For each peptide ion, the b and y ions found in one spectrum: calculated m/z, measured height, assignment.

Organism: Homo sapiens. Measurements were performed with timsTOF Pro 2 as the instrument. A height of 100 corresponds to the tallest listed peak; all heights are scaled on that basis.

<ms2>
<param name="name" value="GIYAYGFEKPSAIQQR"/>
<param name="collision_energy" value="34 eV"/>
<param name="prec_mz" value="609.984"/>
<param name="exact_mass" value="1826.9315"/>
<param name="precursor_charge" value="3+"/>
<mzs>303.18 334.18 400.22 405.21 431.24 464.27 528.79 544.32 568.28 602.33 607.30 615.36 625.30 630.84 699.36 702.39 712.37 747.89 772.37 799.44 829.42 901.41 927.54 1056.58 1203.65 1213.59 1260.67 1284.63 1423.73</mzs>
<intensities>1 2 1 10 6 7 5 7 2 4 2 6 5 28 1 11 42 46 2 100 27 1 17 7 2 1 2 1 2</intensities>
<label>"y2" "b3" "y7++" "b4" "y3" "y8++" "y9++" "y4" "b5" "y10++" "b11++" "y5" "b6" "y11++" "b13++" "y6" "y12++" "y13++" "b7" "y7" "y14++" "b8" "y8" "y9" "y10" "b11" "y11" "b12" "y12"</label>
</ms2>

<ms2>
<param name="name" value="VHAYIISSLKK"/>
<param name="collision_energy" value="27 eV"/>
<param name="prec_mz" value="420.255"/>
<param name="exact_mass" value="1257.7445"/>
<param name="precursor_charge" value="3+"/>
<mzs>308.17 471.24 475.32 562.36 584.32 675.44</mzs>
<intensities>61 43 63 81 50 100</intensities>
<label>"b3" "b4" "y4" "y5" "b5" "y6"</label>
</ms2>

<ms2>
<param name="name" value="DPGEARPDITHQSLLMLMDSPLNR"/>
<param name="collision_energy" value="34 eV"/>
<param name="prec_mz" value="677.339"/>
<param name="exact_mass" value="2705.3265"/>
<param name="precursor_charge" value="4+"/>
<mzs>499.30 586.33 701.36 702.83 759.37 759.39 815.91 832.40 881.43 937.98 945.48 992.50</mzs>
<intensities>26 50 62 40 63 88 63 50 100 57 50 17</intensities>
<label>"y4" "y5" "y6" "b13++" "b14++" "y13++" "b15++" "y7" "b16++" "b17++" "y8" "y17++"</label>
</ms2>

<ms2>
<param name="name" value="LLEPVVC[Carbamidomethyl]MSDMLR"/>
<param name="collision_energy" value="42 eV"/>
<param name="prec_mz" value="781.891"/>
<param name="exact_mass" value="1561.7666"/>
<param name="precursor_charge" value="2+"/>
<mzs>227.18 288.20 356.22 419.24 453.27 534.27 552.34 621.30 651.41 752.34 811.44 912.37 1011.44 1110.51 1207.56 1336.61 1449.69</mzs>
<intensities>57 47 21 57 40 33 31 38 47 100 40 77 77 40 40 5 27</intensities>
<label>"b2" "y2" "b3" "y3" "b4" "y4" "b5" "y5" "b6" "y6" "b7" "y7" "y8" "y9" "y10" "y11" "y12"</label>
</ms2>

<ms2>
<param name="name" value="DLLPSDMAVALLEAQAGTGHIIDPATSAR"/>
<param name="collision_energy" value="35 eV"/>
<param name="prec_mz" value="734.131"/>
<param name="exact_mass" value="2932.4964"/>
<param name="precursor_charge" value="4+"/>
<mzs>229.12 301.67 333.19 342.20 434.24 439.26 540.79 569.30 602.33 641.31 648.34 683.86 717.35 747.89 772.35 783.41 830.44 843.39 847.93 904.47 942.46 943.52 961.01 996.53 1013.50 1046.06 1080.58 1081.58 1126.58 1137.60 1147.10 1238.65 1248.13 1296.66</mzs>
<intensities>36 4 31 32 39 33 46 47 98 24 80 33 28 41 15 71 38 48 39 100 26 32 46 59 13 76 16 65 27 9 34 24 26 4</intensities>
<label>"b2" "y6++" "y3" "b3" "y4" "b4" "y10++" "y11++" "y6" "b6" "y13++" "y14++" "y7" "y15++" "b7" "y16++" "y8" "b8" "y17++" "y18++" "b9" "y9" "y19++" "y20++" "b10" "y21++" "y10" "y22++" "b11" "y11" "y23++" "y12" "y25++" "y26++"</label>
</ms2>

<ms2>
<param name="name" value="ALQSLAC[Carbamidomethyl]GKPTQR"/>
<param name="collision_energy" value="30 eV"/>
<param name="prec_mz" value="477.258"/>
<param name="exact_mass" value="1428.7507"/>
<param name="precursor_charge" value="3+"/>
<mzs>251.14 423.72 459.23 501.28 559.29 623.32 629.37 686.39 846.43 917.46 1030.55 1117.58</mzs>
<intensities>52 78 83 64 97 71 63 100 77 53 35 28</intensities>
<label>"y4++" "y7++" "y8++" "y4" "y10++" "y11++" "y5" "y6" "y7" "y8" "y9" "y10"</label>
</ms2>

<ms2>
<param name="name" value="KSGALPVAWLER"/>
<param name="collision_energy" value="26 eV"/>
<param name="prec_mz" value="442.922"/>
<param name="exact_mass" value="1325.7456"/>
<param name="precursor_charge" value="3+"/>
<mzs>302.17 417.25 455.76 457.28 554.33 603.32 653.40 674.36 724.44 773.43 870.48</mzs>
<intensities>93 55 7 74 60 64 79 100 46 32 66</intensities>
<label>"y4++" "y3" "b9++" "b5" "b6" "y4" "b7" "y5" "b8" "y6" "y7"</label>
</ms2>

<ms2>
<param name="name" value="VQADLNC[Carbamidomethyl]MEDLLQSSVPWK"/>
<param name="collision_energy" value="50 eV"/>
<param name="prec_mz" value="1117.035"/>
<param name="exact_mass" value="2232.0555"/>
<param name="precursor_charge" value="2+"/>
<mzs>228.13 299.17 333.19 414.20 430.24 527.28 529.31 616.35 641.33 703.38 801.36 831.44 932.40 944.52 1057.60 1061.44 1289.55</mzs>
<intensities>56 44 33 60 100 22 46 43 39 49 16 29 31 5 31 25 31</intensities>
<label>"b2" "b3" "y2" "b4" "y3" "b5" "y4" "y5" "b6" "y6" "b7" "y7" "b8" "y8" "y9" "b9" "b11"</label>
</ms2>

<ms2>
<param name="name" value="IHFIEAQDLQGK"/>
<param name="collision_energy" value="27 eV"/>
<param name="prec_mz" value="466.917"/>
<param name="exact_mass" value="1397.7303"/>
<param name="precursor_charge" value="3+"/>
<mzs>251.15 332.19 356.19 380.20 398.22 445.28 477.74 511.30 560.30 640.35 643.33 688.36 711.38 759.40 839.44 888.44 954.47</mzs>
<intensities>21 32 50 26 67 35 40 38 100 61 29 19 40 39 34 27 3</intensities>
<label>"b2" "y3" "b6++" "y7++" "b3" "y4" "b8++" "b4" "y5" "b5" "y11++" "y6" "b6" "y7" "b7" "y8" "b8"</label>
</ms2>

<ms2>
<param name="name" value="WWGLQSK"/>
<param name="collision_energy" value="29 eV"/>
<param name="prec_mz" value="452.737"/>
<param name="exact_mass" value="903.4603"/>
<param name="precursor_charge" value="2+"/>
<mzs>147.11 362.20 373.17 430.19 475.29 532.31 543.27 718.39 758.36</mzs>
<intensities>6 75 36 32 14 79 36 100 29</intensities>
<label>"y1" "y3" "b2" "b3" "y4" "y5" "b4" "y6" "b6"</label>
</ms2>

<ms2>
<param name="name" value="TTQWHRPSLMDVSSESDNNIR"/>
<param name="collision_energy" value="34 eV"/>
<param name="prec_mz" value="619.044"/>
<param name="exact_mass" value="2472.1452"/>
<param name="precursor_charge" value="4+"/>
<mzs>316.16 402.25 511.23 516.29 554.29 618.28 619.81 631.32 654.30 677.32 718.35 726.86 770.37 810.40 813.89 832.38 847.39 907.45 934.42 994.49 1021.45</mzs>
<intensities>34 31 45 28 28 29 32 29 24 100 25 28 37 21 41 17 30 19 27 16 30</intensities>
<label>"y5++" "y3" "y9++" "y4" "b9++" "y11++" "b10++" "y5" "b5" "b11++" "y6" "b12++" "b13++" "b6" "b14++" "y15++" "y7" "b7" "y8" "b8" "y9"</label>
</ms2>

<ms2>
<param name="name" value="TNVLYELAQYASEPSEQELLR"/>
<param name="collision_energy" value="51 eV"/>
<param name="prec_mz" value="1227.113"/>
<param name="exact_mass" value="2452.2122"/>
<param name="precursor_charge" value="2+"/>
<mzs>288.20 530.33 591.31 658.39 720.36 787.43 833.44 904.48 971.52 1032.54 1100.56 1187.59 1195.60 1258.63 1353.67 1482.71</mzs>
<intensities>60 43 46 46 20 48 48 21 100 18 61 72 32 19 27 19</intensities>
<label>"y2" "y4" "b5" "y5" "b6" "y6" "b7" "b8" "y8" "b9" "y9" "y10" "b10" "y11" "b12" "b13"</label>
</ms2>